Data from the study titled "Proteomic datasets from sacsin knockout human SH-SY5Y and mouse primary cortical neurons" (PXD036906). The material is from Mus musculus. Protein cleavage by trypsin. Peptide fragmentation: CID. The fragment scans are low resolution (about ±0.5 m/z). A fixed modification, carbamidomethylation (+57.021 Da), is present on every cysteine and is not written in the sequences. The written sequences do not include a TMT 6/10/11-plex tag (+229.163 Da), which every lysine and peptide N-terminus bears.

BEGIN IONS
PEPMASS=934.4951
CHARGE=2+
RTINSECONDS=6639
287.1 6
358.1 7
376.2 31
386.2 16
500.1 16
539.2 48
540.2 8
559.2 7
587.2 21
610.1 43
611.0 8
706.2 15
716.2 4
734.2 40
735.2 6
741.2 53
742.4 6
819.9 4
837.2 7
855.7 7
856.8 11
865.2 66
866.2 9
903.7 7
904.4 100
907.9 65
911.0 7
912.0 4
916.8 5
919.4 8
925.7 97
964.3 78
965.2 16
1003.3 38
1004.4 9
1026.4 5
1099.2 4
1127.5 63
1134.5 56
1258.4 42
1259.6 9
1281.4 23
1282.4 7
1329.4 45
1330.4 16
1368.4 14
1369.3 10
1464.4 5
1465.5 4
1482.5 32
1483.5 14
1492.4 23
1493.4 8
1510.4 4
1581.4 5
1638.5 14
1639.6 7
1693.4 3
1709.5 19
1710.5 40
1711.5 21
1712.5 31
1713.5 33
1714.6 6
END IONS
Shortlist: {"GVNSFMVYMAYK": "99%"}
Modified residues: only the fixed ones
Elemental formula: C81[13C]8H136N16[15N]2O21S2
Calculated mass: 1866.9778 Da
Error: -1.1 ppm
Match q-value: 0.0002
From protein: Dihydropyrimidinase-related protein 3 (Dpysl3, Q62188)
Residues: 160-171
Ions assigned: y1 at 376.2 | y2 at 539.2 | y3 at 610.1 | y4 at 741.2 | y5 at 904.4 | y6 at 1003.3 | y7 at 1134.5 | y8 at 1281.4 | y9 at 1368.4 | y10 at 1482.5 | y11 at 1581.4 | b1 at 287.1 | b2 at 386.2 | b3 at 500.1 | b4 at 587.2 | b5 at 734.2 | b6 at 865.2 | b7 at 964.3 | b8 at 1127.5 | b9 at 1258.4 | b10 at 1329.4 | b11 at 1492.4 | b5-H2O at 716.2 | a4 at 559.2 | a5 at 706.2 | a6 at 837.2 | a8 at 1099.2 | prec-H2O^2 at 925.7 | y2 13C at 540.2 | y3 13C at 611.0 | b5 13C at 735.2 | y4 13C at 742.4 | b6 13C at 866.2 | b7 13C at 965.2 | y6 13C at 1004.4 | b9 13C at 1259.6 | y8 13C at 1282.4 | b10 13C at 1330.4 | y9 13C at 1369.3 | y10 13C at 1483.5 | b11 13C at 1493.4